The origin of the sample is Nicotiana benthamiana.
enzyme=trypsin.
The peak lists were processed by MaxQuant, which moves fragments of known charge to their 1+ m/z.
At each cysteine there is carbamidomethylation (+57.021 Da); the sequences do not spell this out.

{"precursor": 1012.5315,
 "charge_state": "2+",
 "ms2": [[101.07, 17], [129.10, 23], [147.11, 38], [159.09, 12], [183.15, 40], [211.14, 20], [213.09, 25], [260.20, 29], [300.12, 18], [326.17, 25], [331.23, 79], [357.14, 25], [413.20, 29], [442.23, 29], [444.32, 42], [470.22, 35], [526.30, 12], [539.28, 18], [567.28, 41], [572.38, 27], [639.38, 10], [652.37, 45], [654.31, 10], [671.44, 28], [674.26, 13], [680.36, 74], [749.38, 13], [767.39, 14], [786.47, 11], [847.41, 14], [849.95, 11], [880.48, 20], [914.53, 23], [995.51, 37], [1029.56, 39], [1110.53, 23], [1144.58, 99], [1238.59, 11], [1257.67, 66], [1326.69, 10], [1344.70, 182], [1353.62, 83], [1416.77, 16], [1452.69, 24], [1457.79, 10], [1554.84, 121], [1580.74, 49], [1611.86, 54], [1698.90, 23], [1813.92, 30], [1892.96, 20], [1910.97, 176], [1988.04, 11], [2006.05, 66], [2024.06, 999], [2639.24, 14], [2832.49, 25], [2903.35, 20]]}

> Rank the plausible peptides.
LPDSGPISLDDQDVQIALK
Chance of being right: 99%

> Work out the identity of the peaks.
147.11 y1, 260.20 y2, 331.23 y3, 444.32 y4, 572.38 y5, 671.44 y6, 786.47 y7, 914.53 y8, 1029.56 y9, 1144.58 y10, 1257.67 y11, 1344.70 y12, 1457.79 y13, 1554.84 y14, 1611.86 y15, 1698.90 y16, 849.95 y16²⁺, 1813.92 y17, 1910.97 y18, 211.14 b2, 326.17 b3, 413.20 b4, 470.22 b5, 567.28 b6, 680.36 b7, 767.39 b8, 880.48 b9, 995.51 b10, 1110.53 b11, 1238.59 b12, 1353.62 b13, 1452.69 b14, 1580.74 b15, 129.10 y1-H2O, 1326.69 y12-H2O, 1892.96 y18-H2O, 749.38 b8-H2O, 183.15 a2, 442.23 a5, 539.28 a6, 652.37 a7, 2024.06 prec, 213.09 internal PD, 300.12 internal PDS, 357.14 internal PDSG, 101.07 immonium Q